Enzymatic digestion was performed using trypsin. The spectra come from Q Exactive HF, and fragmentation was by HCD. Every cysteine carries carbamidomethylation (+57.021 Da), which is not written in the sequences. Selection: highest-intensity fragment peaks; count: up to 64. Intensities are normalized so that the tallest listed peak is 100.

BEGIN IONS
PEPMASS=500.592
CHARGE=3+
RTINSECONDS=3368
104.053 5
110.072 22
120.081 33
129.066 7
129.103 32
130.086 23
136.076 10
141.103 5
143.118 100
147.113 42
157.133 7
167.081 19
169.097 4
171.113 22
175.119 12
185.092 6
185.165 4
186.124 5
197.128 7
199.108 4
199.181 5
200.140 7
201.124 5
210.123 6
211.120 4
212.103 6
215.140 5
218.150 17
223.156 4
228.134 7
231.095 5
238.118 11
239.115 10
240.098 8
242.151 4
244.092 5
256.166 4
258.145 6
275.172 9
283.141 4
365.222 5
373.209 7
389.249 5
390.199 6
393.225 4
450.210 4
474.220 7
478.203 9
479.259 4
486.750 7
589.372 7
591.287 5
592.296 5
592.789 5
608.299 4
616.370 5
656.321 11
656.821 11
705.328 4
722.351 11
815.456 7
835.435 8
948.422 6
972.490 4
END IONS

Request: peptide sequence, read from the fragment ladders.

Precursor neutral mass is 1498.754 Da (m/z 500.592, charge state 3+).

Start at 19.018 (water plus a proton) and follow the y series from the C-terminus:
y1 147.113: +128.095 = K
y2 218.150: +71.037 = A
y3 365.222: +147.072 = F
y4 479.259: +114.037 = N
y5 608.299: +129.040 = E
y6 722.351: +114.052 = N
y7 835.435: +113.084 = L/I
y8 972.490: +137.055 = H
Last y ion to MH+: 527.27 = an unresolved gap

Partial sequence: (527.27 Da)HLNENFAK. L stands for leucine or isoleucine, which have the same mass.

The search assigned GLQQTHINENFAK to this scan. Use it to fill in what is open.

527.27: GLQQT, 527.270 by calculation
The whole peptide comes to 1498.753 Da, against 1498.754 measured.

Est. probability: 99%
Explained peaks: 147.113 [y1 +K], 218.150 [y2 +A], 365.222 [y3 +F], 479.259 [y4 +N], 608.299 [y5 +E], 722.351 [y6 +N], 835.435 [y7 +I], 972.490 [y8 +H], 486.750 [y8^2], 171.113 [b2 +GL], 129.103 [y1-H2O], 130.086 [y1-NH3], 200.140 [y2-H2O], 201.124 [y2-NH3], 591.287 [y5-NH3], 705.328 [y6-NH3], 592.296 [y10-H2O^2], 592.789 [y10-NH3^2], 656.321 [y11-H2O^2], 656.821 [y11-NH3^2], 143.118 [a2], 211.120 [int TH-CO], 228.134 [int IN], 239.115 [int TH], 242.151 [int LQ], 244.092 [int NE], 110.072 [Imm-H], 120.081 [Imm-F]